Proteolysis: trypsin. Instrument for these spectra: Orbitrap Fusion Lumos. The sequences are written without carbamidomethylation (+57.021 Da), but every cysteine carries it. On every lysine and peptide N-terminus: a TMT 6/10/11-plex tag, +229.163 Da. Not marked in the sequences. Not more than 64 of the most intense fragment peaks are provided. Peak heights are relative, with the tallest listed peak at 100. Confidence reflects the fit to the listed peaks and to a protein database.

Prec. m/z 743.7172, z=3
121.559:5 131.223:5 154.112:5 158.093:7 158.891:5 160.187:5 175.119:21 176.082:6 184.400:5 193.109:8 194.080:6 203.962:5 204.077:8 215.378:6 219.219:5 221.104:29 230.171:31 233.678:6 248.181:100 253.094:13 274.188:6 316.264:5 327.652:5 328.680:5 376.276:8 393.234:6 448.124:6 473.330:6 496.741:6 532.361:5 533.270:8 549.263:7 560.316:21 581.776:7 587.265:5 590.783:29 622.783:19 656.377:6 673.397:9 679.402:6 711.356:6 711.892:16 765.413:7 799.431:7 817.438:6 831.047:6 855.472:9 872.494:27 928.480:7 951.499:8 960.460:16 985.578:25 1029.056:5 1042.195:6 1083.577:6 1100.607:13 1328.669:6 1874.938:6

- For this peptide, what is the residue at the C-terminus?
  Arginine [R].

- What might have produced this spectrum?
  M[+15.9949]HTTFEHDIQALGTQVR
Confidence: 0.99

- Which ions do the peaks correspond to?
  175.119: y1, 274.188: y2, 560.316: y5, 673.397: y6, 872.494: y8, 985.578: y9, 1100.607: y10, 496.741: b6++, 622.783: b8++, 158.093: y1-NH3, 656.377: y6-NH3, 855.472: y8-NH3, 1083.577: y10-NH3, 799.431: b5-CH4SO, 928.480: b6-CH4SO, 230.171: intact tag

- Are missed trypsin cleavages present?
  No missed cleavages.

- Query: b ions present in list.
  b6 and b8.

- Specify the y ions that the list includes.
  y1, y2, y5, y6, y8, y9 and y10.

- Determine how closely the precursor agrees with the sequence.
  Theoretical m/z = 743.7143, thus error = +3.9 ppm.